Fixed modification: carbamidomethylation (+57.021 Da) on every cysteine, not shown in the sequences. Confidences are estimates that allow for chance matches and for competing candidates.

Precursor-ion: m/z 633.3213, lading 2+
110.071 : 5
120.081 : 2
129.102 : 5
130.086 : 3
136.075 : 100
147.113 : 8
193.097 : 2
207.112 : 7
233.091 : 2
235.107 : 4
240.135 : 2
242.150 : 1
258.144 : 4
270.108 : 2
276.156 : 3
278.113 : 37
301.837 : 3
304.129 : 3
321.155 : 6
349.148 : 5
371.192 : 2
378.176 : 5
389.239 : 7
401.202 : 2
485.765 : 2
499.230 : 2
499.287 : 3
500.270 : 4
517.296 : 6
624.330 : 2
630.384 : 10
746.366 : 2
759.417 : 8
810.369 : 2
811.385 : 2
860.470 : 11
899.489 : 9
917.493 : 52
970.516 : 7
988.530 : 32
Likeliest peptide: GGYAGTELQLEK
Posterior probability: 99%
Mods: none; Chemical formula: C55H88N14O20; Monoisotopic mass: 1264.6299 Da; Intensity explained: 91%; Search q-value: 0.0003; From protein: Rhamnogalacturonase A/B/Epimerase-like pectate lyase domain-containing protein (SMACR_09511, A0A8S8ZC93); Taxon: Sordaria macrospora; Neutral mass: 1264.628 Da; Residues the ladder does not order: G1-Y3
Fragment annotation:
147.113	y1
276.156	y2
389.239	y3
517.296	y4
630.384	y5
759.417	y6
860.470	y7
917.493	y8
988.530	y9
278.113	b3
349.148	b4
129.102	y1-H2O
130.086	y1-NH3
258.144	y2-H2O
499.287	y4-H2O
500.270	y4-NH3
899.489	y8-H2O
970.516	y9-H2O
485.765	y9-H2O²⁺
321.155	a4
207.112	internal YA-CO
235.107	internal YA
242.150	internal LQ
371.192	internal ELQ
401.202	internal GTEL
136.075	imm Y

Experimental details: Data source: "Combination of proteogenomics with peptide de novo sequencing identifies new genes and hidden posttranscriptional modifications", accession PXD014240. Sampled organism(s): Sordaria macrospora. Conditions of this sample: strain: R19027 (wild type); genotype: wild type; genome: PRJNA391581; material: mycelium; time: 7 days; medium: BMM liquid medium; method: trypsin digestion, pH 8. Enzyme: trypsin.